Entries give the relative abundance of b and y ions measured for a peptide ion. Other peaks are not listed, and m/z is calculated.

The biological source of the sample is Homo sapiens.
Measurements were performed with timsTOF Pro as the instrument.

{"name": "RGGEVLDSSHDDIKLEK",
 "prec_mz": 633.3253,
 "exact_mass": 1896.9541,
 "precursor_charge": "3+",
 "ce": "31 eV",
 "ions": [
  {"x": 276.155, "i": 29, "assignment": "y2"},
  {"x": 389.239, "i": 6, "assignment": "y3"},
  {"x": 400.194, "i": 46, "assignment": "b4"},
  {"x": 499.262, "i": 13, "assignment": "b5"},
  {"x": 499.269, "i": 23, "assignment": "y8++"},
  {"x": 517.334, "i": 38, "assignment": "y4"},
  {"x": 519.752, "i": 6, "assignment": "b10++"},
  {"x": 542.785, "i": 27, "assignment": "y9++"},
  {"x": 577.265, "i": 48, "assignment": "b11++"},
  {"x": 586.301, "i": 16, "assignment": "y10++"},
  {"x": 612.346, "i": 14, "assignment": "b6"},
  {"x": 630.419, "i": 27, "assignment": "y5"},
  {"x": 634.779, "i": 100, "assignment": "b12++"},
  {"x": 643.815, "i": 19, "assignment": "y11++"},
  {"x": 691.321, "i": 26, "assignment": "b13++"},
  {"x": 727.373, "i": 36, "assignment": "b7"},
  {"x": 745.445, "i": 12, "assignment": "y6"},
  {"x": 755.368, "i": 26, "assignment": "b14++"},
  {"x": 811.910, "i": 25, "assignment": "b15++"},
  {"x": 814.405, "i": 28, "assignment": "b8"},
  {"x": 814.412, "i": 12, "assignment": "y14++"},
  {"x": 860.472, "i": 6, "assignment": "y7"},
  {"x": 876.432, "i": 23, "assignment": "b16++"},
  {"x": 901.437, "i": 6, "assignment": "b9"},
  {"x": 997.531, "i": 33, "assignment": "y8"},
  {"x": 1084.563, "i": 6, "assignment": "y9"},
  {"x": 1171.595, "i": 6, "assignment": "y10"}
]}

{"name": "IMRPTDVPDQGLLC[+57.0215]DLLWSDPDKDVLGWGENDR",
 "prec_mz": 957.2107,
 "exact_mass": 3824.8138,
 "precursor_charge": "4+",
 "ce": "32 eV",
 "ions": [
  {"x": 388.670, "i": 22, "assignment": "y6++"},
  {"x": 401.233, "i": 55, "assignment": "b3"},
  {"x": 404.189, "i": 49, "assignment": "y3"},
  {"x": 473.723, "i": 44, "assignment": "y8++"},
  {"x": 533.231, "i": 40, "assignment": "y4"},
  {"x": 577.287, "i": 19, "assignment": "b10++"},
  {"x": 590.253, "i": 100, "assignment": "y5"},
  {"x": 599.333, "i": 42, "assignment": "b5"},
  {"x": 605.798, "i": 39, "assignment": "b11++"},
  {"x": 644.818, "i": 48, "assignment": "y11++"},
  {"x": 662.340, "i": 36, "assignment": "b12++"},
  {"x": 714.360, "i": 9, "assignment": "b6"},
  {"x": 718.882, "i": 69, "assignment": "b13++"},
  {"x": 776.332, "i": 49, "assignment": "y6"},
  {"x": 798.897, "i": 34, "assignment": "b14++"},
  {"x": 808.371, "i": 47, "assignment": "y14++"},
  {"x": 813.429, "i": 44, "assignment": "b7"},
  {"x": 833.354, "i": 42, "assignment": "y7"},
  {"x": 851.887, "i": 11, "assignment": "y15++"},
  {"x": 912.953, "i": 47, "assignment": "b16++"},
  {"x": 944.927, "i": 34, "assignment": "y16++"},
  {"x": 946.438, "i": 36, "assignment": "y8"},
  {"x": 969.495, "i": 45, "assignment": "b17++"},
  {"x": 1001.469, "i": 28, "assignment": "y17++"},
  {"x": 1058.011, "i": 52, "assignment": "y18++"},
  {"x": 1062.534, "i": 11, "assignment": "b18++"},
  {"x": 1106.050, "i": 54, "assignment": "b19++"},
  {"x": 1115.524, "i": 20, "assignment": "y19++"},
  {"x": 1153.567, "i": 31, "assignment": "b10"},
  {"x": 1163.564, "i": 42, "assignment": "b20++"},
  {"x": 1195.540, "i": 9, "assignment": "y20++"},
  {"x": 1210.589, "i": 11, "assignment": "b11"},
  {"x": 1252.082, "i": 40, "assignment": "y21++"},
  {"x": 1308.624, "i": 23, "assignment": "y22++"},
  {"x": 1323.673, "i": 9, "assignment": "b12"},
  {"x": 1391.165, "i": 25, "assignment": "b24++"},
  {"x": 1401.164, "i": 22, "assignment": "y24++"},
  {"x": 1403.655, "i": 10, "assignment": "y12"}
]}

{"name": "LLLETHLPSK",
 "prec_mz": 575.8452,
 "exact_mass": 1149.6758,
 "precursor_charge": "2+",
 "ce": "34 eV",
 "ions": [
  {"x": 227.175, "i": 71, "assignment": "b2"},
  {"x": 234.145, "i": 68, "assignment": "y2"},
  {"x": 331.198, "i": 90, "assignment": "y3"},
  {"x": 340.259, "i": 77, "assignment": "b3"},
  {"x": 444.282, "i": 15, "assignment": "y4"},
  {"x": 469.302, "i": 39, "assignment": "b4"},
  {"x": 570.350, "i": 68, "assignment": "b5"},
  {"x": 581.341, "i": 49, "assignment": "y5"},
  {"x": 682.388, "i": 93, "assignment": "y6"},
  {"x": 707.409, "i": 80, "assignment": "b6"},
  {"x": 811.431, "i": 64, "assignment": "y7"},
  {"x": 820.493, "i": 14, "assignment": "b7"},
  {"x": 924.515, "i": 100, "assignment": "y8"},
  {"x": 1004.578, "i": 27, "assignment": "b9"},
  {"x": 1037.599, "i": 29, "assignment": "y9"}
]}

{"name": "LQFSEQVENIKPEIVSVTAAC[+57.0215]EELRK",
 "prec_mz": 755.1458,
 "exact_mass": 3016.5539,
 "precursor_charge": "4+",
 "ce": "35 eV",
 "ions": [
  {"x": 242.150, "i": 100, "assignment": "b2"},
  {"x": 303.214, "i": 83, "assignment": "y2"},
  {"x": 389.218, "i": 13, "assignment": "b3"},
  {"x": 416.298, "i": 14, "assignment": "y3"},
  {"x": 417.711, "i": 88, "assignment": "y6++"},
  {"x": 453.229, "i": 52, "assignment": "y7++"},
  {"x": 476.250, "i": 50, "assignment": "b4"},
  {"x": 488.748, "i": 74, "assignment": "y8++"},
  {"x": 539.271, "i": 57, "assignment": "y9++"},
  {"x": 545.341, "i": 67, "assignment": "y4"},
  {"x": 588.806, "i": 92, "assignment": "y10++"},
  {"x": 605.293, "i": 13, "assignment": "b5"},
  {"x": 632.322, "i": 14, "assignment": "y11++"},
  {"x": 674.383, "i": 43, "assignment": "y5"},
  {"x": 681.856, "i": 16, "assignment": "y12++"},
  {"x": 733.352, "i": 60, "assignment": "b6"},
  {"x": 832.420, "i": 56, "assignment": "b7"},
  {"x": 834.414, "i": 12, "assignment": "y6"},
  {"x": 851.446, "i": 100, "assignment": "y15++"},
  {"x": 905.451, "i": 80, "assignment": "y7"},
  {"x": 915.493, "i": 52, "assignment": "y16++"},
  {"x": 961.463, "i": 26, "assignment": "b8"},
  {"x": 972.035, "i": 31, "assignment": "y17++"},
  {"x": 976.488, "i": 55, "assignment": "y8"},
  {"x": 1029.057, "i": 50, "assignment": "y18++"},
  {"x": 1077.536, "i": 27, "assignment": "y9"},
  {"x": 1093.578, "i": 35, "assignment": "y19++"},
  {"x": 1172.596, "i": 47, "assignment": "b21++"},
  {"x": 1176.604, "i": 24, "assignment": "y10"},
  {"x": 1263.636, "i": 30, "assignment": "y11"}
]}

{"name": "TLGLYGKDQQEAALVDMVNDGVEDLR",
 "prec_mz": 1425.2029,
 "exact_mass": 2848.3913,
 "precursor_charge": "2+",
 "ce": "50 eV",
 "ions": [
  {"x": 288.203, "i": 100, "assignment": "y2"},
  {"x": 532.273, "i": 30, "assignment": "y4"},
  {"x": 688.362, "i": 28, "assignment": "y6"},
  {"x": 733.424, "i": 17, "assignment": "b7"},
  {"x": 848.451, "i": 8, "assignment": "b8"},
  {"x": 917.432, "i": 18, "assignment": "y8"},
  {"x": 976.510, "i": 17, "assignment": "b9"},
  {"x": 1147.541, "i": 17, "assignment": "y10"},
  {"x": 1488.769, "i": 8, "assignment": "b14"},
  {"x": 1616.795, "i": 8, "assignment": "y15"}
]}

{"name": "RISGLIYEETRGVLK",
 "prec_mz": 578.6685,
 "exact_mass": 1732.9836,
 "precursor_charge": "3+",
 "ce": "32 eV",
 "ions": [
  {"x": 260.197, "i": 32, "assignment": "y2"},
  {"x": 337.221, "i": 49, "assignment": "y6++"},
  {"x": 359.265, "i": 13, "assignment": "y3"},
  {"x": 401.743, "i": 44, "assignment": "y7++"},
  {"x": 402.242, "i": 42, "assignment": "b7++"},
  {"x": 414.246, "i": 80, "assignment": "b4"},
  {"x": 466.264, "i": 29, "assignment": "y8++"},
  {"x": 466.764, "i": 49, "assignment": "b8++"},
  {"x": 527.330, "i": 100, "assignment": "b5"},
  {"x": 547.796, "i": 37, "assignment": "y9++"},
  {"x": 572.388, "i": 7, "assignment": "y5"},
  {"x": 604.338, "i": 52, "assignment": "y10++"},
  {"x": 640.414, "i": 65, "assignment": "b6"},
  {"x": 659.859, "i": 18, "assignment": "b11++"},
  {"x": 660.880, "i": 25, "assignment": "y11++"},
  {"x": 673.436, "i": 27, "assignment": "y6"},
  {"x": 688.370, "i": 56, "assignment": "b12++"},
  {"x": 689.390, "i": 41, "assignment": "y12++"},
  {"x": 732.906, "i": 33, "assignment": "y13++"},
  {"x": 737.904, "i": 45, "assignment": "b13++"},
  {"x": 794.446, "i": 36, "assignment": "b14++"},
  {"x": 802.478, "i": 67, "assignment": "y7"},
  {"x": 803.477, "i": 28, "assignment": "b7"},
  {"x": 931.521, "i": 44, "assignment": "y8"},
  {"x": 932.520, "i": 30, "assignment": "b8"},
  {"x": 1094.584, "i": 37, "assignment": "y9"}
]}

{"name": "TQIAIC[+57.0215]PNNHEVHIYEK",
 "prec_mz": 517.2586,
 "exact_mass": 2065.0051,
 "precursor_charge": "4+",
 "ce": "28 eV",
 "ions": [
  {"x": 230.114, "i": 74, "assignment": "b2"},
  {"x": 276.155, "i": 60, "assignment": "y2"},
  {"x": 343.198, "i": 39, "assignment": "b3"},
  {"x": 394.719, "i": 100, "assignment": "y6++"},
  {"x": 439.219, "i": 89, "assignment": "y3"},
  {"x": 552.303, "i": 49, "assignment": "y4"},
  {"x": 584.791, "i": 46, "assignment": "y9++"},
  {"x": 639.798, "i": 52, "assignment": "b11++"},
  {"x": 641.812, "i": 54, "assignment": "y10++"},
  {"x": 689.333, "i": 52, "assignment": "b12++"},
  {"x": 689.362, "i": 29, "assignment": "y5"},
  {"x": 690.339, "i": 37, "assignment": "y11++"},
  {"x": 770.354, "i": 44, "assignment": "y12++"},
  {"x": 788.430, "i": 26, "assignment": "y6"},
  {"x": 862.415, "i": 45, "assignment": "y14++"},
  {"x": 895.936, "i": 11, "assignment": "b15++"},
  {"x": 1379.670, "i": 48, "assignment": "y11"}
]}